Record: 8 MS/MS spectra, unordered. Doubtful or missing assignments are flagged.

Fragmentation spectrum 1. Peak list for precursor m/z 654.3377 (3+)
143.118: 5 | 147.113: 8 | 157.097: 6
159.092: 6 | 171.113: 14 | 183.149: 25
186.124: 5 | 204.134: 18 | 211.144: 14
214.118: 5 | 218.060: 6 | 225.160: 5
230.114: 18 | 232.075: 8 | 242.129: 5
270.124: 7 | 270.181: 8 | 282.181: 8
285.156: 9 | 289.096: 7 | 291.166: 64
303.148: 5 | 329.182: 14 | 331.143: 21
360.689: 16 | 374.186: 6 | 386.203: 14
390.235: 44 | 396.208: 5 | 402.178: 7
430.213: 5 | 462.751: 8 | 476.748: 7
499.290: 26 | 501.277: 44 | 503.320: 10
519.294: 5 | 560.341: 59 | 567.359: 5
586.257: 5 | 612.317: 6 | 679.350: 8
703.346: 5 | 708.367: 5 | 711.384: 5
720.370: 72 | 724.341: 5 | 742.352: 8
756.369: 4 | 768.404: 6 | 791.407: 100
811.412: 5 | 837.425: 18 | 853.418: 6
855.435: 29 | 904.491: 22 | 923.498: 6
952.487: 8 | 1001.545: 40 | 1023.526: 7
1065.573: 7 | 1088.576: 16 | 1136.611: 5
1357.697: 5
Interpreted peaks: no assignments
Match: no confident match

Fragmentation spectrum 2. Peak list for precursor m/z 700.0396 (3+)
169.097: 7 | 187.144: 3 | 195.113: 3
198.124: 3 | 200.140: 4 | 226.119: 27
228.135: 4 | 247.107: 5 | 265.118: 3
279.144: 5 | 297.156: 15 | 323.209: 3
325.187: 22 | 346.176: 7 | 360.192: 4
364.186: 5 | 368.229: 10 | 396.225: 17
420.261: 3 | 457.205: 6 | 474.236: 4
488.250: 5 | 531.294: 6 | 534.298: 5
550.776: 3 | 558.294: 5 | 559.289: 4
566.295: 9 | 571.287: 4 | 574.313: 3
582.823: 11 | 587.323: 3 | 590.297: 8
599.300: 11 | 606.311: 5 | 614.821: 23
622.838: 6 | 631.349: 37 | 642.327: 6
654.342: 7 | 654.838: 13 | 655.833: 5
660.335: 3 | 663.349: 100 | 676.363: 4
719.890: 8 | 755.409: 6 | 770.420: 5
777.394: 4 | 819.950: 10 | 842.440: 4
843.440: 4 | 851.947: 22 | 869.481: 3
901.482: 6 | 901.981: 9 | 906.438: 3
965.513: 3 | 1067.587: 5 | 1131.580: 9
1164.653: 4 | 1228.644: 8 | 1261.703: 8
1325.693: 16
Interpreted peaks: 777.394: y(6), 906.438: y(7), 1131.580: y(9), 566.295: y(9)^2, 1228.644: y(10), 614.821: y(10)^2, 1325.693: y(11), 663.349: y(11)^2, 719.890: y(12)^2, 770.420: y(13)^2, 851.947: y(14)^2, 901.482: y(15)^2, 965.513: y(16)^2, 676.363: y(17)^3, 169.097: b(2), 297.156: b(3), 396.225: b(4), 559.289: b(5), 660.335: b(6), 606.311: y(10)-NH3^2, 654.342: y(11)-H2O^2, 654.838: y(11)-NH3^2, 843.440: y(14)-NH3^2, 279.144: b(3)-H2O, 642.327: b(6)-H2O, 755.409: b(7)-H2O, 368.229: a(4), 531.294: a(5), 195.113: internal PP, 198.124: internal PQ-CO, 200.140: internal QV-CO, 226.119: internal PQ, 228.135: internal QV, 247.107: internal YT-H2O, 265.118: internal YT, 323.209: internal PPK, 325.187: internal PQV, 346.176: internal VYT-H2O, 364.186: internal VYT, 420.261: internal PPPK, 488.250: internal PQVY, 901.981: y(15)^2 M+1
Match: APQVYTIPPPKEQMAK(+57.02)DK, 35% / APQVYTIPPPKEQMAKD(+57.02)K, 20% / APQVYTIPPPKEQM(+57.02)AKDK, 15%
Positional isomers that this scan does not fully resolve.

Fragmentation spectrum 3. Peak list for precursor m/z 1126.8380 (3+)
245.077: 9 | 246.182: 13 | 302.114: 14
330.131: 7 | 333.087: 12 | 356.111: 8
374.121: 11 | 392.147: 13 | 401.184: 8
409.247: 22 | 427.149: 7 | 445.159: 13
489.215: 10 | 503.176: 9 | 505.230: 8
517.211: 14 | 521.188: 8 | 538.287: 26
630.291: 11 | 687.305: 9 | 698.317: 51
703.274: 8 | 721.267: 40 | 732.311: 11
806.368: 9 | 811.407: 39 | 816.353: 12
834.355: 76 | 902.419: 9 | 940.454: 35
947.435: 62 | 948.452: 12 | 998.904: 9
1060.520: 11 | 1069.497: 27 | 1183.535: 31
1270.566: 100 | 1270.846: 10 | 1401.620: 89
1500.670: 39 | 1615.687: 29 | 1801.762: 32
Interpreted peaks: 246.182: y(2), 409.247: y(3), 538.287: y(4), 698.317: y(5), 811.407: y(6), 940.454: y(7), 1069.497: y(8), 1183.535: y(9), 1270.566: y(10), 1401.620: y(11), 1500.670: y(12), 1615.687: y(13), 1801.762: y(14), 330.131: b(3), 445.159: b(4), 721.267: b(6), 834.355: b(7), 947.435: b(8), 1060.520: b(9), 427.149: b(4)-H2O, 816.353: b(7)-H2O, 245.077: internal ED, 302.114: internal WD, 333.087: internal C(+57.02)DG, 356.111: internal EED-H2O, 374.121: internal EED, 392.147: internal DEF, 401.184: internal WDV, 505.230: internal DEFI, 521.188: internal EDEF
Match: AEEDEFIILAC(+57.02)DGIWDVMSNEELC(+57.02)EYVK picked at isotope +1, 99%
Mods: carbamidomethylation on C11 and carbamidomethylation on C24; Bonds covered: 19 of 27; Order not fixed by the main ion series: A1-E3, E5-F6, A10-I14, V27-K28

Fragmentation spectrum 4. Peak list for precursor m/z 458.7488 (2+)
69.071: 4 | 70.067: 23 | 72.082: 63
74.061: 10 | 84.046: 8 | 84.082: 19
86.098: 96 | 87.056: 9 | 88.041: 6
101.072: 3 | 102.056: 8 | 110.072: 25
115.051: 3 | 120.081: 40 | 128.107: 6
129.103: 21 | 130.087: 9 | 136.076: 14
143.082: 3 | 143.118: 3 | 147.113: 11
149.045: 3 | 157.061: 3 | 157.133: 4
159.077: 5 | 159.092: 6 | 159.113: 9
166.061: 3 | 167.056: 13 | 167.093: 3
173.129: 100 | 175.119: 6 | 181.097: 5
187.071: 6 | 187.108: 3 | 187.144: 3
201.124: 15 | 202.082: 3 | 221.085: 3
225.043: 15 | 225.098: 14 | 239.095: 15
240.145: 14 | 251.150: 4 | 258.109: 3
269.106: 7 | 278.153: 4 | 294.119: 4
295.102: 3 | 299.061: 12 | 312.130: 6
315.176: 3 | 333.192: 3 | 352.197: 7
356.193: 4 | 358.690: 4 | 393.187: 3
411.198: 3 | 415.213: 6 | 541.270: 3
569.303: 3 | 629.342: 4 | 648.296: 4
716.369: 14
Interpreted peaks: no assignments
Match: no reliable match

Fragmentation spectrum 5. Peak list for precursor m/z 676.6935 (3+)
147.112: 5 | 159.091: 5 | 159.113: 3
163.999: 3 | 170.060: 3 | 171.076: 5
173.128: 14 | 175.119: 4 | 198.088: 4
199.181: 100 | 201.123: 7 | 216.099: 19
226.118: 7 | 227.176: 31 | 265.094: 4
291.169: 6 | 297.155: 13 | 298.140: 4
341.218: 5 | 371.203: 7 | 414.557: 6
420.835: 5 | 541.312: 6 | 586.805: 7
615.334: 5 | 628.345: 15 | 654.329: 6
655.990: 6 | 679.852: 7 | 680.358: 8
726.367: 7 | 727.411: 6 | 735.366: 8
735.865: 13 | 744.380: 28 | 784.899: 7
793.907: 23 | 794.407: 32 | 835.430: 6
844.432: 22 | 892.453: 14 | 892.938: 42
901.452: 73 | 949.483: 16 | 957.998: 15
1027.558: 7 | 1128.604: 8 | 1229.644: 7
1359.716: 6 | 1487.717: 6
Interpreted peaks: 147.112: y(1), 371.203: y(3), 541.312: y(5), 628.345: y(6), 727.411: y(7), 1027.558: y(9), 1128.604: y(10), 1229.644: y(11), 615.334: y(11)^2, 679.852: y(12)^2, 1487.717: y(13), 793.907: y(14)^2, 844.432: y(15)^2, 901.452: y(16)^2, 957.998: y(17)^2, 227.176: b(2), 341.218: b(3), 744.380: b(13)^2, 784.899: y(14)-H2O^2, 835.430: y(15)-H2O^2, 892.453: y(16)-H2O^2, 892.938: y(16)-NH3^2, 949.483: y(17)-NH3^2, 735.865: b(13)-NH3^2, 199.181: a(2), 173.128: internal TV-CO, 198.088: internal NT-H2O, 201.123: internal TV, 216.099: internal NT, 680.358: y(12)^2 M+1, 794.407: y(14)^2 M+1
Match: LLNTVEETTK(+57.02)DVSGLHSK, 45% / LLNTVEETTKD(+57.02)VSGLHSK, 25%
Positional isomers that this scan does not fully resolve.

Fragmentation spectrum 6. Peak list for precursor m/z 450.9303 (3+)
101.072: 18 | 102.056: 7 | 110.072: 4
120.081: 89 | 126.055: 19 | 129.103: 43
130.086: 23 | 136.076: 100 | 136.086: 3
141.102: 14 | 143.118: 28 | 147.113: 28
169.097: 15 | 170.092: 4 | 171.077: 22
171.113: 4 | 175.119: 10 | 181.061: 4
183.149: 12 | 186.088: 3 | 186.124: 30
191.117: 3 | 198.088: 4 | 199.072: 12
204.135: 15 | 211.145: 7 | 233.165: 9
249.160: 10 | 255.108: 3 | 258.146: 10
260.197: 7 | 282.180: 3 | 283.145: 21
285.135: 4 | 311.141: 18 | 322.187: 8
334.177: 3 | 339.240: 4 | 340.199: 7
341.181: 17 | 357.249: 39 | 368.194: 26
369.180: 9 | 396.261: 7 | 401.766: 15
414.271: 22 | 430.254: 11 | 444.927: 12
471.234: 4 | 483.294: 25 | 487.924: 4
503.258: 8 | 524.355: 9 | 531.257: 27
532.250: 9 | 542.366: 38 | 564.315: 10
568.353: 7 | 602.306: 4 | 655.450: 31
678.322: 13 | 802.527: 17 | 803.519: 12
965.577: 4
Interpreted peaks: 147.113: y(1), 260.197: y(2), 357.249: y(3), 542.366: y(4), 655.450: y(5), 802.527: y(6), 401.766: y(6)^2, 965.577: y(7), 483.294: y(7)^2, 568.353: y(9)^2, 129.103: y(1)-H2O, 130.086: y(1)-NH3, 339.240: y(3)-H2O, 524.355: y(4)-H2O, 198.088: b(2)-H2O, 199.072: b(2)-NH3, 255.108: b(3)-H2O, 368.194: b(4)-H2O, 369.180: b(4)-NH3, 531.257: b(5)-H2O, 678.322: b(6)-H2O, 101.072: a(1), 444.927: parent-H2O^3, 143.118: internal GL-CO, 171.113: internal GL, 183.149: internal PL-CO, 211.145: internal PL, 258.146: internal SGL, 283.145: internal YF-CO, 311.141: internal YF, 334.177: internal GLY, 396.261: internal IK(+57.02)P, 120.081: imm. F, 136.076: imm. Y
Match: QSGLYFIK(+57.02)PLK, 75%

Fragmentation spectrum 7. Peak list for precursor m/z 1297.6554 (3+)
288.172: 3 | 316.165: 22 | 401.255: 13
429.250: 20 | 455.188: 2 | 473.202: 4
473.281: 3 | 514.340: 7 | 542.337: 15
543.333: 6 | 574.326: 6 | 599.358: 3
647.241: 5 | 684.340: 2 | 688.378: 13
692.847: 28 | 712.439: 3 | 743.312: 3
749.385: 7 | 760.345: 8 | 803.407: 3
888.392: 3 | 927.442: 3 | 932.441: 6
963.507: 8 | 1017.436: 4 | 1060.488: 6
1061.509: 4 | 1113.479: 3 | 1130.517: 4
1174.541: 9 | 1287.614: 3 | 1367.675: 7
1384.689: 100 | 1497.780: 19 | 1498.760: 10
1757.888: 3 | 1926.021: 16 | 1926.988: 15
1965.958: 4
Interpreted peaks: no assignments
Match: none found

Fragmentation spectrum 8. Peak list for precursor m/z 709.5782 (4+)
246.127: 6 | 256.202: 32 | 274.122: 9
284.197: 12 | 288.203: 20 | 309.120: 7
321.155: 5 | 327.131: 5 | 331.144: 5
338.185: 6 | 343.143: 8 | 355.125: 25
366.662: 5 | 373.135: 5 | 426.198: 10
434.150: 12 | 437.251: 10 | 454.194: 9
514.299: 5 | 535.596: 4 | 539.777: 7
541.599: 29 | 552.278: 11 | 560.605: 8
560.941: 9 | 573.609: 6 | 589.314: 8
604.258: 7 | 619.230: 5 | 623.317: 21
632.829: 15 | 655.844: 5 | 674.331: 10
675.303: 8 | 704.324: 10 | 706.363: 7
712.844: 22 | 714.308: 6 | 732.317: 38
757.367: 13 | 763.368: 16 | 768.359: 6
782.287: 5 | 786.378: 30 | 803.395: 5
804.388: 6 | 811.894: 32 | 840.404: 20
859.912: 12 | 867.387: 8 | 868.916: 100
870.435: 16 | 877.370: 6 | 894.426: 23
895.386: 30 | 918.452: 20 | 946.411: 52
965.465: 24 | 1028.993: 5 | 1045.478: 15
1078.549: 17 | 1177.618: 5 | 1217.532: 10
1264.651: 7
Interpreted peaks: no assignments
Match: unassigned

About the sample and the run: Material from Homo sapiens was analysed. Conditions of this sample: strain: HepG2; material: cells; genotype: overexpression of Flag/SBP-tagged PHF2; extract: anti-Flag affinity pull-down; treatment: bait: Flag/SBP-PHF2. Enzymatic digestion was performed using trypsin. Spectra were recorded on Q Exactive using HCD fragmentation.